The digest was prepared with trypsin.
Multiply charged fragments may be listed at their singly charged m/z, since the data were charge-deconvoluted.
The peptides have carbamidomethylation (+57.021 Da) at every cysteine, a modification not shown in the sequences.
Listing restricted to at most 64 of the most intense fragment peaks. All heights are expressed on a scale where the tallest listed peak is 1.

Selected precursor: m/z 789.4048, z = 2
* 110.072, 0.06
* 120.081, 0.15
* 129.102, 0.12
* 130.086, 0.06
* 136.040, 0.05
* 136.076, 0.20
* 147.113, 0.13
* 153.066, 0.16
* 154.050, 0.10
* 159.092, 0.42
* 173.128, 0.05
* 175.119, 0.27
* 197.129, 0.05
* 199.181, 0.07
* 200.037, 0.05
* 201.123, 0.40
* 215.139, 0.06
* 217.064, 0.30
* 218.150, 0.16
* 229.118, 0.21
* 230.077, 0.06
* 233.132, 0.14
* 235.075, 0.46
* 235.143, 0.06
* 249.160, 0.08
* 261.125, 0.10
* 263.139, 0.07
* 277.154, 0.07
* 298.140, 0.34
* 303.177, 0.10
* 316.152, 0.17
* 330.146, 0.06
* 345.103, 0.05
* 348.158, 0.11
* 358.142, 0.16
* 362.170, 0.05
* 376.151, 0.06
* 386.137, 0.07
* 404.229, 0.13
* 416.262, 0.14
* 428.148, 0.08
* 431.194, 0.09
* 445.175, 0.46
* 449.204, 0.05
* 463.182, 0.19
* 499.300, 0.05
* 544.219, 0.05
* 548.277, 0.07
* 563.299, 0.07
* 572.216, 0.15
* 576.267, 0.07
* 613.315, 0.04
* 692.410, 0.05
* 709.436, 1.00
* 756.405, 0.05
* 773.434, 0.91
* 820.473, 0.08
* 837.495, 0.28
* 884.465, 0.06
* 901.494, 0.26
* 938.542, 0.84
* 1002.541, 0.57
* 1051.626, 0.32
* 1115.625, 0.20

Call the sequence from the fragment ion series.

Given a precursor m/z of 789.4048 and a charge of 2+, the neutral mass equals 1576.795 Da.

Reading from the C-terminal end, the y series starts at water plus a proton (19.018):
y1 175.119: +156.101 = R
y2 303.177: +128.058 = Q
y3 416.262: +113.085 = L/I
y4 563.299: +147.037 = M(+15.99)
y6 773.434: +210.135 = a gap consistent with L/I + P
y7 901.494: +128.060 = Q
y8 1002.541: +101.047 = T
y9 1115.625: +113.084 = L/I
Gap from the last y ion to MH+: 462.18 = an open gap

The b series is read from the N-terminus and starts from a proton (1.007):
b2 229.118: +228.111 = a gap consistent with D + L/I, or E + V, or M + P
b3 316.152: +87.034 = S
b4 463.182: +147.030 = M(+15.99)
b5 576.267: +113.085 = L/I

So far the sequence reads {228.111}SM(+15.99)LTQ{210.135}M(+15.99)LQR, with masses in place of the unread parts. Read L as L or I.

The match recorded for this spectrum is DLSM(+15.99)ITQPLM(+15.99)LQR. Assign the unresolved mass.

228.111: DL, 228.111 by calculation
210.135: PL, 210.137 by calculation
Total: 1576.795 Da calculated, 1576.795 Da from the precursor.

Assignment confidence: 99%
Annotation: 175.119 is y1, 303.177 is y2, 416.262 is y3, 563.299 is y4, 773.434 is y6, 901.494 is y7, 1002.541 is y8, 1115.625 is y9, 229.118 is b2, 316.152 is b3, 463.182 is b4, 576.267 is b5, 499.300 is y4-CH4SO, 709.436 is y6-CH4SO, 756.405 is y6-NH3, 837.495 is y7-CH4SO, 884.465 is y7-NH3, 938.542 is y8-CH4SO, 1051.626 is y9-CH4SO, 298.140 is b3-H2O, 445.175 is b4-H2O, 613.315 is b6-CH4SO, 201.123 is a2, 548.277 is a5, 330.146 is int(LSM(+15.99)-H2O), 348.158 is int(LSM(+15.99)), 449.204 is int(SM(+15.99)IT)